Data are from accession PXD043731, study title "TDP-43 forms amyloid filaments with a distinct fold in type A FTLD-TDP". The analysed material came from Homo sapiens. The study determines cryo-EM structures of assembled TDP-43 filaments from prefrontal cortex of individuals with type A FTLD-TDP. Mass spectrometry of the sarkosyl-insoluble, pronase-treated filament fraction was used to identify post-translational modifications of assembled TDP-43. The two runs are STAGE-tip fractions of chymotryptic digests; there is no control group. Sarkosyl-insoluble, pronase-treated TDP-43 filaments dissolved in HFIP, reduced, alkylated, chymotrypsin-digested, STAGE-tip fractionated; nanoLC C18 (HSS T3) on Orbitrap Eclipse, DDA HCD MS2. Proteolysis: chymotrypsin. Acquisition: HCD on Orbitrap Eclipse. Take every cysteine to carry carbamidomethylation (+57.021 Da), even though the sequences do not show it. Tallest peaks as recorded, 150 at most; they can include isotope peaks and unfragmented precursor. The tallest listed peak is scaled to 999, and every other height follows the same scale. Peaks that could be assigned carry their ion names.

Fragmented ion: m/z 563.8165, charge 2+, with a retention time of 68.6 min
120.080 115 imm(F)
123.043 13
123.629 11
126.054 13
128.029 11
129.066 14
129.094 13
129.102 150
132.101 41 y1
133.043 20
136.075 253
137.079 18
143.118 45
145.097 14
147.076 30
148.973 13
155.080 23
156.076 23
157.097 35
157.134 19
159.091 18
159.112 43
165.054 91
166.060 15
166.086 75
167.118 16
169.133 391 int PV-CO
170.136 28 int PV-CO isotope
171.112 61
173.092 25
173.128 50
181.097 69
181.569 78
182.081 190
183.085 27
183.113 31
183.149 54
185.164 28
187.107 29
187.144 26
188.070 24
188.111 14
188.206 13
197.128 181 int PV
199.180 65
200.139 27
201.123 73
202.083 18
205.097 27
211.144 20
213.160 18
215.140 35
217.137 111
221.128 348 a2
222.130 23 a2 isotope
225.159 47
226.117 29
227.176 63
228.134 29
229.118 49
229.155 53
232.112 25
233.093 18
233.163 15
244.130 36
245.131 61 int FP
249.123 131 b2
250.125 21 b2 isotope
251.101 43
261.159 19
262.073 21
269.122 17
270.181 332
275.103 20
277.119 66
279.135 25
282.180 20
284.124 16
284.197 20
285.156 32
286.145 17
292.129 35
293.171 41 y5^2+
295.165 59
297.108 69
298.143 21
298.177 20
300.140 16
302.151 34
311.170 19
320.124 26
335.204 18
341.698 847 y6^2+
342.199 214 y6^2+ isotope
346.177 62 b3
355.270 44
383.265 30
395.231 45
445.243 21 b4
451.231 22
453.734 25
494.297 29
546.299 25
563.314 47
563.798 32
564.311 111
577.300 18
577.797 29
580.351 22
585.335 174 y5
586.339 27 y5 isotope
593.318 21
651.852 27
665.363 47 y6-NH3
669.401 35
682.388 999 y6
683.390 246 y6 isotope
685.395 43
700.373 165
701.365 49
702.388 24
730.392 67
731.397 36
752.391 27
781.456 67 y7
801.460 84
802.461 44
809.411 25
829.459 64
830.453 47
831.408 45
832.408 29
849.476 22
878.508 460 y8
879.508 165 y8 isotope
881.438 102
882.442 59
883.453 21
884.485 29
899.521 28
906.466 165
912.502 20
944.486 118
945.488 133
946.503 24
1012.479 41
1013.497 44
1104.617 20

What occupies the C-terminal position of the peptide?
Leucine or isoleucine, written L/I.

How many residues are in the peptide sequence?
Number of residues: 10.

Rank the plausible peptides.
1. TFPVPPERAL (confidence 99%)

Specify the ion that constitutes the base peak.
m/z 682.388 is y6: the last 6 residues (PPERAL), charge 1+.